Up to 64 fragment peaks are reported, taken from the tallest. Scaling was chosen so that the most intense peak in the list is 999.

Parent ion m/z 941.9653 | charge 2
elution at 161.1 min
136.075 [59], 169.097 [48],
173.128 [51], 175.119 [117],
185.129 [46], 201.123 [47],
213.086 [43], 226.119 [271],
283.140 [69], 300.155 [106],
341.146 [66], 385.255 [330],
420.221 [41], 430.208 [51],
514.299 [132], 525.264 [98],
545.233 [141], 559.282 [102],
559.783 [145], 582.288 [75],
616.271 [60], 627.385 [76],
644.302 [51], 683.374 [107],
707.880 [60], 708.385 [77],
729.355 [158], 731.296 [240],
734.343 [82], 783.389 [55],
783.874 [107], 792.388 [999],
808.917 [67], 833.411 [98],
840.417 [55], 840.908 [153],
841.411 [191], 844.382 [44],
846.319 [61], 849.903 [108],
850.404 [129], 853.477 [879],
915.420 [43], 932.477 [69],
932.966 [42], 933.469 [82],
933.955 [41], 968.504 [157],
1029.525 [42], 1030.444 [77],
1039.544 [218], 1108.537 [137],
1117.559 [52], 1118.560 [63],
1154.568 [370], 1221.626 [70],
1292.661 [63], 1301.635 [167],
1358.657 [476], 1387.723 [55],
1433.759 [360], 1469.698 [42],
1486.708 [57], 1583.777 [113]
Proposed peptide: IADPQGFDADPELEPLR, 0.99
PTMs: none; Monoisotopic mass: 1881.9109 Da; Error: +2.8 ppm; Share of listed intensity explained: 68%; Bonds covered: 13 of 16; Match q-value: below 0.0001; Order not shown by the fragments: I1-A2, P11-E12, P15-L16
Assignments:
136.075 [59] ?, 169.097 [48] ?,
173.128 [51] ?, 175.119 [117] y1,
185.129 [46] b2, 201.123 [47] ?,
213.086 [43] DP internal, 226.119 [271] PQ internal,
283.140 [69] PQG internal, 300.155 [106] b3,
341.146 [66] DPQ internal, 385.255 [330] y3,
420.221 [41] ?, 430.208 [51] PQGF internal,
514.299 [132] y4, 525.264 [98] b5,
545.233 [141] PQGFD internal, 559.282 [102] ?,
559.783 [145] ?, 582.288 [75] b6,
616.271 [60] PQGFDA internal, 627.385 [76] y5,
644.302 [51] ?, 683.374 [107] ?,
707.880 [60] ?, 708.385 [77] ?,
729.355 [158] b7, 731.296 [240] ?,
734.343 [82] ?, 783.389 [55] y14-H2O 2+,
783.874 [107] y14-NH3 2+, 792.388 [999] y14 2+,
808.917 [67] ?, 833.411 [98] ?,
840.417 [55] ?, 840.908 [153] ?,
841.411 [191] ?, 844.382 [44] b8,
846.319 [61] ?, 849.903 [108] y15 2+,
850.404 [129] y15 2+ 13C, 853.477 [879] y7,
915.420 [43] b9, 932.477 [69] ?,
932.966 [42] ?, 933.469 [82] ?,
933.955 [41] ?, 968.504 [157] y8,
1029.525 [42] ?, 1030.444 [77] b10,
1039.544 [218] y9, 1108.537 [137] ?,
1117.559 [52] ?, 1118.560 [63] ?,
1154.568 [370] y10, 1221.626 [70] ?,
1292.661 [63] ?, 1301.635 [167] y11,
1358.657 [476] y12, 1387.723 [55] ?,
1433.759 [360] ?, 1469.698 [42] y13-NH3,
1486.708 [57] y13, 1583.777 [113] y14

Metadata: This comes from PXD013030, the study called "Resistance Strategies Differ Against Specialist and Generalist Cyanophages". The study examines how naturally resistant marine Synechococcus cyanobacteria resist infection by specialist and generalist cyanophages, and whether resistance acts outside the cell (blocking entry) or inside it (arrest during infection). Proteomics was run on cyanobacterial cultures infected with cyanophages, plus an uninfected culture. The sample: organism: Synechococcus; treatment: uninfected. The protease here was trypsin. Which instrument and fragmentation? Q Exactive and HCD.